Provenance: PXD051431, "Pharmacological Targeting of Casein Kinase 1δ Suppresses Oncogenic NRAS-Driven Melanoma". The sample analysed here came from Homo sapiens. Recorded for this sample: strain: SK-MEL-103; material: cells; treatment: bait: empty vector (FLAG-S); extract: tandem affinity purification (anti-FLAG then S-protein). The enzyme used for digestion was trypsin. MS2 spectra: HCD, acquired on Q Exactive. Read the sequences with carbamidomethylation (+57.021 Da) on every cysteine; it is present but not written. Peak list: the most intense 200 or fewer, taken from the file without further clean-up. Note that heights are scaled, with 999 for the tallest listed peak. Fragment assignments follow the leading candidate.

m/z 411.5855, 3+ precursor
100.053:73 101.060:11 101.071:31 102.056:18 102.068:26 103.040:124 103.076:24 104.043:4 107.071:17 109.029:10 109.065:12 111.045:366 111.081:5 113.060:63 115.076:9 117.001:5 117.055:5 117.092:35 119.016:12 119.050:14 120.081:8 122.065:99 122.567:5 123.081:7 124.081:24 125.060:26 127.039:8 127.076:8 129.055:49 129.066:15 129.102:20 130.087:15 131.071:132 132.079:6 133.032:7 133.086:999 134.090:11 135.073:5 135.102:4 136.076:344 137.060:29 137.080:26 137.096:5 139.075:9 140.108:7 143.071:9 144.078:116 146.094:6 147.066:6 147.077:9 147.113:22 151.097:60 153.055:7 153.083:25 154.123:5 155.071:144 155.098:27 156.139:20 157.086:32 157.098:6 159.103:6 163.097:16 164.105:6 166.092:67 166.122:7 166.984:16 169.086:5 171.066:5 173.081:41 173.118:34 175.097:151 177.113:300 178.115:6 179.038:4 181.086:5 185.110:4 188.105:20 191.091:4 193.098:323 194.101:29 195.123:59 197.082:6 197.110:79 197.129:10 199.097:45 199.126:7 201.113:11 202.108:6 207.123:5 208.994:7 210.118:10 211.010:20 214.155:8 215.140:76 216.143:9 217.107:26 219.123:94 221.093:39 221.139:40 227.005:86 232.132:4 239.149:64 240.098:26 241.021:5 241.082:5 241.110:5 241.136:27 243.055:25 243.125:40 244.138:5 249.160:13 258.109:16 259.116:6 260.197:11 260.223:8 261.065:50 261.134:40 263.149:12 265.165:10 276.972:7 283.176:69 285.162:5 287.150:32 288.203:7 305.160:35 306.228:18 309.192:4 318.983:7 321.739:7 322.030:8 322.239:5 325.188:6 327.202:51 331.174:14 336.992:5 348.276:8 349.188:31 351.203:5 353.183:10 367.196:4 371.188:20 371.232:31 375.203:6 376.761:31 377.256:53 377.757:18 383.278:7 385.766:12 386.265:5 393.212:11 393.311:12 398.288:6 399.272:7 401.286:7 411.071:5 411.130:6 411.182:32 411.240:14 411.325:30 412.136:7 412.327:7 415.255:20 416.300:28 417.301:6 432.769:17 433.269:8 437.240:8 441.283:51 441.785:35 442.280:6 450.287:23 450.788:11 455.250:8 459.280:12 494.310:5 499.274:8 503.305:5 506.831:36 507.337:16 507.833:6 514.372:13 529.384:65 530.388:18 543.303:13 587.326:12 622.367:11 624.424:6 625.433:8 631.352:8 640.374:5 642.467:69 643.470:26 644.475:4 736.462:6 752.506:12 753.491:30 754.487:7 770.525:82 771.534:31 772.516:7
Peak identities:
  101.07 imm Q
  102.06 imm E
  129.10 y1-H2O+
  130.09 y1-NH3+
  136.08 imm Y
  137.08 imm Y isotope
  147.11 y1+
  193.10 a2+
  194.10 a2+ isotope
  221.09 b2+
  260.20 y2+
  321.74 y5++
  322.24 y5++ isotope
  377.26 y6-NH3++
  377.76 y6-NH3++ isotope
  383.28 internal LLR
  385.77 y6++
  386.27 y6++ isotope
  398.29 y3-H2O+
  399.27 y3-NH3+
  416.30 y3+
  417.30 y3+ isotope
  441.28 y7-H2O++
  441.79 y7-H2O++ isotope
  450.29 y7++
  450.79 y7++ isotope
  506.83 y8++
  507.34 y8++ isotope
  529.38 y4+
  530.39 y4+ isotope
  642.47 y5+
  643.47 y5+ isotope
  644.48 y5+ 2nd isotope
  770.53 y6+
  771.53 y6+ isotope
Assignment: GYLEQLLRLK [0.99]
Calculated monoisotopic mass: 1231.7289 Da | Mass error: +4.7 ppm | Explained intensity: 22% | Bonds covered: 8 of 9 | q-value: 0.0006 | Protein match: Alpha-S1-casein (CSN1S1, P02662) | Location: 108-117 | Protein's organism: Bos taurus | Order not shown by the fragments: G1-Y2